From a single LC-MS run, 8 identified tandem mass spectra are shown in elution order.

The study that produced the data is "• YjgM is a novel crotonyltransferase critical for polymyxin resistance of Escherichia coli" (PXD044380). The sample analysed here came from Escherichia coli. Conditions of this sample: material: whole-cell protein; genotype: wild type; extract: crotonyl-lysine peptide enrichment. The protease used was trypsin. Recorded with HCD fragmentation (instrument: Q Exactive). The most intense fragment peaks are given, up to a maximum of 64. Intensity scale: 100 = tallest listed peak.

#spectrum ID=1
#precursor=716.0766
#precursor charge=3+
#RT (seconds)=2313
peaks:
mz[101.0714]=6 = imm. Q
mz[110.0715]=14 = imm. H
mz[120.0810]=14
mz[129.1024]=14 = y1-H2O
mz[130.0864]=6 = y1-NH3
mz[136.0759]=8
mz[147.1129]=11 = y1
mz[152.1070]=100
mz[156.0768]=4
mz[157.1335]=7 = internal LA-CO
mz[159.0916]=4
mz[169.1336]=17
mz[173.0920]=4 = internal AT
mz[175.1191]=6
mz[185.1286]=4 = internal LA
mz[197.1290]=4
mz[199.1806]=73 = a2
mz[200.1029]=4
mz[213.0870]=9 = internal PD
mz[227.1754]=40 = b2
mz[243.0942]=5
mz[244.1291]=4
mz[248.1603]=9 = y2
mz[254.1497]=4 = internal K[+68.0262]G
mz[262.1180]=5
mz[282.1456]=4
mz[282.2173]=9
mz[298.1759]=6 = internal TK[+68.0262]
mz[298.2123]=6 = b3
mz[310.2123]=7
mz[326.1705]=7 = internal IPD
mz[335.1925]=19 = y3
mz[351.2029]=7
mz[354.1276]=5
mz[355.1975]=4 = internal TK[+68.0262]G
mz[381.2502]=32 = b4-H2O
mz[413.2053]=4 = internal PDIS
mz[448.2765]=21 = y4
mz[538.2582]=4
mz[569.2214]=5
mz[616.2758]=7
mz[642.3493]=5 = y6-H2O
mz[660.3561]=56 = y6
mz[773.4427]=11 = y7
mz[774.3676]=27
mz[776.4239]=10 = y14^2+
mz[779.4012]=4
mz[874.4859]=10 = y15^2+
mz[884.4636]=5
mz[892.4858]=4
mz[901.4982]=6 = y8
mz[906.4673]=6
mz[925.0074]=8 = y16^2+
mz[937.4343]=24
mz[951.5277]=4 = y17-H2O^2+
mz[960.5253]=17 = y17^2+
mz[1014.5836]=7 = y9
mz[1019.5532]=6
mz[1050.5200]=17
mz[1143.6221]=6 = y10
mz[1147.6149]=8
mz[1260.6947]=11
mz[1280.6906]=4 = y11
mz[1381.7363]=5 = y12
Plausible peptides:
1. LLATK[+68.0262]GITHEIQIPDISTK - 0.99
Modifications: crotonylation on K5; Stretches of unproven order: G6-I7, P14-D15

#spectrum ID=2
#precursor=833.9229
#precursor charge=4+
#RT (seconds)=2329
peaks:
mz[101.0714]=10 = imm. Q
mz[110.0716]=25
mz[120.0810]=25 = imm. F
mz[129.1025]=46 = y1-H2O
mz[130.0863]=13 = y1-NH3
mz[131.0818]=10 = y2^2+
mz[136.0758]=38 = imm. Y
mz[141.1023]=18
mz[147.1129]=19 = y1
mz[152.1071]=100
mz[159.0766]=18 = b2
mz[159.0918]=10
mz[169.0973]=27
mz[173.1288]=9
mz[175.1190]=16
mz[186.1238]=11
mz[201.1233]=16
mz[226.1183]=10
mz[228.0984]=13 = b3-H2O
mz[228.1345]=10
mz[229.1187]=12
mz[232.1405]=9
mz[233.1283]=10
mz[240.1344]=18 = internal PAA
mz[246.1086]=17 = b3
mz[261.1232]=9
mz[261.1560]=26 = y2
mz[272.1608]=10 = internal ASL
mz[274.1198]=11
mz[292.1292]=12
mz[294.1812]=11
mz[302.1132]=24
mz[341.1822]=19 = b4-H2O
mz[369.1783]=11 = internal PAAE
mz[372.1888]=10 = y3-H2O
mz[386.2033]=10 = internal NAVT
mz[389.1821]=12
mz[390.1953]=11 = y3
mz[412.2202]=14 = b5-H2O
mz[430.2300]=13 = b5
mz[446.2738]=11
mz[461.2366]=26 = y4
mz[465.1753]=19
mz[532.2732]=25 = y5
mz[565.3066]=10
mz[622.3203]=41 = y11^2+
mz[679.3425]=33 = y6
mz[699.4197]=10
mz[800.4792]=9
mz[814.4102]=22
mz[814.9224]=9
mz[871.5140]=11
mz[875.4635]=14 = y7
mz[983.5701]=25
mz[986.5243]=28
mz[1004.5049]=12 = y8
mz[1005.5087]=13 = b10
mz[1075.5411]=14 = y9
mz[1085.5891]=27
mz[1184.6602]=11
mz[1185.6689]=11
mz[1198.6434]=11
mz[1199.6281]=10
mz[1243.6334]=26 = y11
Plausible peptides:
1. SASLAYQNAVTAVSEGKPDSIPAAEK[+68.0262]FAAENK - 0.90
Modifications: crotonylation on K26; Stretches of unproven order: S1-A2, L4-A5, Y6-V10, T11-I21, P22-A23

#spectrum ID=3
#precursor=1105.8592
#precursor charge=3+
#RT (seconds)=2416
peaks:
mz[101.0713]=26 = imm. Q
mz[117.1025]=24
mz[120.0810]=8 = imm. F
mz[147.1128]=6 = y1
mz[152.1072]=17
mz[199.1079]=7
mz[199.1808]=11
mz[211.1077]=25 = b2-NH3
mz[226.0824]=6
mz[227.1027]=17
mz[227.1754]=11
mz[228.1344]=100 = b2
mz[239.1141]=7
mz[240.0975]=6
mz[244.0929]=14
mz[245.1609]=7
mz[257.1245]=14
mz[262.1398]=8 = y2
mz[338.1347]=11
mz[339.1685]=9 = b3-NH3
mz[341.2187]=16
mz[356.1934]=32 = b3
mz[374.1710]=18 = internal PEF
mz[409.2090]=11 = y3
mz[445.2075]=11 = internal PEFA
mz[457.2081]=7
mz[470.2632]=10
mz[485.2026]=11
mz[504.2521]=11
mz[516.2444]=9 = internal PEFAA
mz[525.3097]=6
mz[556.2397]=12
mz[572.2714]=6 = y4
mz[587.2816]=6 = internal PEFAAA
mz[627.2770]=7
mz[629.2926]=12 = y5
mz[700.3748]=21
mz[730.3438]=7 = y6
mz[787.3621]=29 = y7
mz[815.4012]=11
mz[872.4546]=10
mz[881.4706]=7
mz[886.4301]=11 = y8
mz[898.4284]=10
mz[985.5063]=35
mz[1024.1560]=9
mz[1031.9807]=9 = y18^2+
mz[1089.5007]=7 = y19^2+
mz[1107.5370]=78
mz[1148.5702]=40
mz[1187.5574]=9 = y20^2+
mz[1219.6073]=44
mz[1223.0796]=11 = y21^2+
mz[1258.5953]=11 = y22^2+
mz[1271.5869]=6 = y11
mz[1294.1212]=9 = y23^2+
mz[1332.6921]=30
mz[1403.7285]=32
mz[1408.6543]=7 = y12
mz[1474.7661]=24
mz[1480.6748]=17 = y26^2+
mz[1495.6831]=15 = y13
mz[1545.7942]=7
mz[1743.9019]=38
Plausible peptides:
1. VQQPEFAAAK[+68.0262]DGYTFVSHQQEVGTGYFDK - 0.99
Modifications: crotonylation on K10; Stretches of unproven order: V1-Q2, P4-F6, G12-V16, Q19-E21

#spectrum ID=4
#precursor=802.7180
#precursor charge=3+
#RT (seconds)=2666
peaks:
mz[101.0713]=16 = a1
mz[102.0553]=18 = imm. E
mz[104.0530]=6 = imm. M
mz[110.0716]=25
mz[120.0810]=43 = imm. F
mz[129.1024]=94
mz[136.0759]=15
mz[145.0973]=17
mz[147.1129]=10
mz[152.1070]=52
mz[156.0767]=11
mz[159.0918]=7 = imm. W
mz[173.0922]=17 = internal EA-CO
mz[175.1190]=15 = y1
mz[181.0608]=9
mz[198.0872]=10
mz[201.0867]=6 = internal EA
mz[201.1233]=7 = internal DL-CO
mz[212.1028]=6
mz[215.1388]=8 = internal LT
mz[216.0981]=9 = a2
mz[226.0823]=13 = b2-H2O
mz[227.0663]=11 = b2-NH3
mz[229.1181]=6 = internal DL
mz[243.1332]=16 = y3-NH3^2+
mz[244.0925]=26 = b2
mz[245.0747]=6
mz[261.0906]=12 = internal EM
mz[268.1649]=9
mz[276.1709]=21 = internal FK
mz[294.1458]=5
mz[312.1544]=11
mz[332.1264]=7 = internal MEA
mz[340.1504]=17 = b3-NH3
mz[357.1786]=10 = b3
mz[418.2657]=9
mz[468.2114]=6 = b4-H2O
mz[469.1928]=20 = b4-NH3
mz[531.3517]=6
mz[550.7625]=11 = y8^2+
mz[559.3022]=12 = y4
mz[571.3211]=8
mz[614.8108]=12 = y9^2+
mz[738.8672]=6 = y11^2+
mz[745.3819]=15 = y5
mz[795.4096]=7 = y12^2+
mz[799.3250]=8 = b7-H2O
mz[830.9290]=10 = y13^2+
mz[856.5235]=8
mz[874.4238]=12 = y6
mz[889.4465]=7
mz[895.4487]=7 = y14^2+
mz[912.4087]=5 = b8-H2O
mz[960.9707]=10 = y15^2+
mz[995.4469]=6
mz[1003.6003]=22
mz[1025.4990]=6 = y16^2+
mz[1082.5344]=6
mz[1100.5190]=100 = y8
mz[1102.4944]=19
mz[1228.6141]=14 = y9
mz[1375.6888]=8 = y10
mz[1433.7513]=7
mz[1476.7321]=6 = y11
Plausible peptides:
1. QDLEMEALTFKPEEWGMK[+68.0262]R - 0.99
Modifications: crotonylation on K18; Stretches of unproven order: Q1-D2, P12-E13, G16-K18

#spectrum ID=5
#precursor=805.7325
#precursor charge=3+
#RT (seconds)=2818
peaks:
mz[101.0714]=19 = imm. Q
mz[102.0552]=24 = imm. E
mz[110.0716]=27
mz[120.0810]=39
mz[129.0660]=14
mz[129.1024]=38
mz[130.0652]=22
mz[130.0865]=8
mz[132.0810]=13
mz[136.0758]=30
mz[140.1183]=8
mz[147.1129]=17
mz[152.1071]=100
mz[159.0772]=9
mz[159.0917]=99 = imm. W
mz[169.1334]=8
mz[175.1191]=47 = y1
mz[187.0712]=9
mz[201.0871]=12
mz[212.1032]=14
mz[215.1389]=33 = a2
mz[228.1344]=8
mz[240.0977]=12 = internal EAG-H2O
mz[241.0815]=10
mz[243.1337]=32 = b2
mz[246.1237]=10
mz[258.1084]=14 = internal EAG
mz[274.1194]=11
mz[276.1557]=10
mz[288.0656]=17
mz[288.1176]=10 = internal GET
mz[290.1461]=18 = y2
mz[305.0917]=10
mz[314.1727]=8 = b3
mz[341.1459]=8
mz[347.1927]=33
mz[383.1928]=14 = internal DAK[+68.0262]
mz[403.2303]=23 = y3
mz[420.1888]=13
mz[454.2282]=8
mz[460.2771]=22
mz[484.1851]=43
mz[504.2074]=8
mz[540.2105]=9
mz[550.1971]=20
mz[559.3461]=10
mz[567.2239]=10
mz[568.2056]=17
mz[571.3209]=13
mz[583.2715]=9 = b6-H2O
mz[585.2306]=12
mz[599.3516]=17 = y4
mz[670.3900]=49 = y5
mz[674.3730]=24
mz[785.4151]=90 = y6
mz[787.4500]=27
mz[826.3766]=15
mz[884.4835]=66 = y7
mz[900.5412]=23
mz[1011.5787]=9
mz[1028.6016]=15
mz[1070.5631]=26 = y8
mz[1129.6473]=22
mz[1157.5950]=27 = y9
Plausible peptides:
1. LEAGETLSAEEQSWVDAK[+68.0262]LDR - 0.90
Modifications: crotonylation on K18; Stretches of unproven order: L1-E2, G4-Q12

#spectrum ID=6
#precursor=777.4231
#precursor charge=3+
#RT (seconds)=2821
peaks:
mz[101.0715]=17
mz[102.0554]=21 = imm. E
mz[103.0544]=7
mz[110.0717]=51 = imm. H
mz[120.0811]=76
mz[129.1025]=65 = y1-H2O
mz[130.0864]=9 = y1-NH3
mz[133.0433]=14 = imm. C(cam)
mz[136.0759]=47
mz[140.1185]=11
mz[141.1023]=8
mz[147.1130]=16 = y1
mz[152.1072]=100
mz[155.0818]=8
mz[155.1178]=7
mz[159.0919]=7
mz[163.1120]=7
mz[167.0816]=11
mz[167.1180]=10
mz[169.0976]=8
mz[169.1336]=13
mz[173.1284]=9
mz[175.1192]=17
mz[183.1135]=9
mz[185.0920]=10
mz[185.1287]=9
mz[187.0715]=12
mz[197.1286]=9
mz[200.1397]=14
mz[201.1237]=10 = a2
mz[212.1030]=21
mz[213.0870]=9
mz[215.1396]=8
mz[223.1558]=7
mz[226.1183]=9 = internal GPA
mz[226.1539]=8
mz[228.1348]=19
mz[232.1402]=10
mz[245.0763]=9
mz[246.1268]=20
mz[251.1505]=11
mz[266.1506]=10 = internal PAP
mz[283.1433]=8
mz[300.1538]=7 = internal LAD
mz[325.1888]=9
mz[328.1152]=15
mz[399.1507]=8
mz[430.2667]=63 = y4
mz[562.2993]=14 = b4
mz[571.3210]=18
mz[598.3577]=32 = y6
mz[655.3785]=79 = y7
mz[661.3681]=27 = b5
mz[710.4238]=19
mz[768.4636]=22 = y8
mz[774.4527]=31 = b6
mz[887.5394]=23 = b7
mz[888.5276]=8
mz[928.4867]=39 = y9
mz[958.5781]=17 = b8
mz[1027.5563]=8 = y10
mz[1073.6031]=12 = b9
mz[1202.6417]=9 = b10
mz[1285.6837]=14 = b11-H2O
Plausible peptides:
1. DLK[+68.0262]HVLLADETVC[+57.0215]IGPAPSVK - 0.99
Modifications: crotonylation on K3 and carbamidomethylation on C13; Stretches of unproven order: D1-H4, P16-A17, P18-V20

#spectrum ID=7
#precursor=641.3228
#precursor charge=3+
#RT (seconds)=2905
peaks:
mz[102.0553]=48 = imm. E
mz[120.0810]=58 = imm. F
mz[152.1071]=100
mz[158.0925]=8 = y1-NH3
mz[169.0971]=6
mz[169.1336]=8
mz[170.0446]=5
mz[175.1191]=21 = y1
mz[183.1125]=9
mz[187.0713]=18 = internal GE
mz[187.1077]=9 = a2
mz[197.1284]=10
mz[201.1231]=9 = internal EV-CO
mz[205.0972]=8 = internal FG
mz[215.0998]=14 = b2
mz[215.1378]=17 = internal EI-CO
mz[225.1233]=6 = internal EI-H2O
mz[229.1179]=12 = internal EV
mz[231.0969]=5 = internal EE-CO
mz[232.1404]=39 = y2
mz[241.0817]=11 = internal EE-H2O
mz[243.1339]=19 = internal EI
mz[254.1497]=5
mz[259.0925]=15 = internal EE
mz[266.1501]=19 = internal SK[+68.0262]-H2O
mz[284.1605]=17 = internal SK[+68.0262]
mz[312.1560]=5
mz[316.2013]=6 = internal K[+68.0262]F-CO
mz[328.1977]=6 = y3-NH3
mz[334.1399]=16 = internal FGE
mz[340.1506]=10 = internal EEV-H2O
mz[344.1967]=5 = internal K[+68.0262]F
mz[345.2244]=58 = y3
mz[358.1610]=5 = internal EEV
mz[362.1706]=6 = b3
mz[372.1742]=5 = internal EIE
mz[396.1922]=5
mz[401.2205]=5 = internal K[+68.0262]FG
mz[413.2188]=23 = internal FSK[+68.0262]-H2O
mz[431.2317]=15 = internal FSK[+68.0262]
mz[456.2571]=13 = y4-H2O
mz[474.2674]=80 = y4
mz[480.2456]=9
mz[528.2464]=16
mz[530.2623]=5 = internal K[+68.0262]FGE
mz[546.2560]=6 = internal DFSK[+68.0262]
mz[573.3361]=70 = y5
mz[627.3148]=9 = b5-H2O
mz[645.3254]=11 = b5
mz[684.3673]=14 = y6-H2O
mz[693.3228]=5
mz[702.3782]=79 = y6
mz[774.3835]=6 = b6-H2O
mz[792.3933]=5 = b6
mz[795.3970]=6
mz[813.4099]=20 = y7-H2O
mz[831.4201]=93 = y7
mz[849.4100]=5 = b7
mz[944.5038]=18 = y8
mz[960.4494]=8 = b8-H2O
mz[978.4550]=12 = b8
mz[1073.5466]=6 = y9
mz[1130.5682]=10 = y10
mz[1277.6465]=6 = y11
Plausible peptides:
1. VDFSK[+68.0262]FGEIEEVELGR - 0.99
Modifications: crotonylation on K5; Stretches of unproven order: V1-D2, S4-K5

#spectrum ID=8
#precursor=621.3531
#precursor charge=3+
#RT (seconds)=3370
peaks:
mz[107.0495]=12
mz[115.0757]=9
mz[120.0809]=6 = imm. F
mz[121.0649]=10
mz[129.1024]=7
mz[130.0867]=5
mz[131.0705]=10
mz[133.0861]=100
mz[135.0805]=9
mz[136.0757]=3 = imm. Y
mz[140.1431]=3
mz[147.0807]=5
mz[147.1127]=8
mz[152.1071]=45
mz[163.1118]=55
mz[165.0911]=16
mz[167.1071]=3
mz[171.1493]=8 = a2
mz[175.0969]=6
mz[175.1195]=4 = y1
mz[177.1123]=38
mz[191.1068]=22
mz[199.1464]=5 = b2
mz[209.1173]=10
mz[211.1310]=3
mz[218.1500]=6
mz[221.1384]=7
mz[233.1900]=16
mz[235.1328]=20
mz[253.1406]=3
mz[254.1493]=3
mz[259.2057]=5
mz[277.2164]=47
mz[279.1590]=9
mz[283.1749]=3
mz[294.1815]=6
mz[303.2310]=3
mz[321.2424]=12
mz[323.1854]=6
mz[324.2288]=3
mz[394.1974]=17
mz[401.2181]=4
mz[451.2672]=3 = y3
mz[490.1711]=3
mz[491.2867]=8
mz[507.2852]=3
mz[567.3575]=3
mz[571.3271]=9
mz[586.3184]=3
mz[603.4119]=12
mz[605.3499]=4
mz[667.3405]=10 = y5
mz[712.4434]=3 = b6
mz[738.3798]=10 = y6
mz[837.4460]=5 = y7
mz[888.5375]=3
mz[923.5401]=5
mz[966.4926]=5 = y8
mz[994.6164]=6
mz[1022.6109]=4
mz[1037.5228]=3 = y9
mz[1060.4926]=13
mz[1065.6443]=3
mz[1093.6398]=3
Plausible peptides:
1. VVLFGK[+68.0262]LAEVASEYLR - 0.90
Modifications: crotonylation on K6; Stretches of unproven order: L3-K6, S12-E13, Y14-L15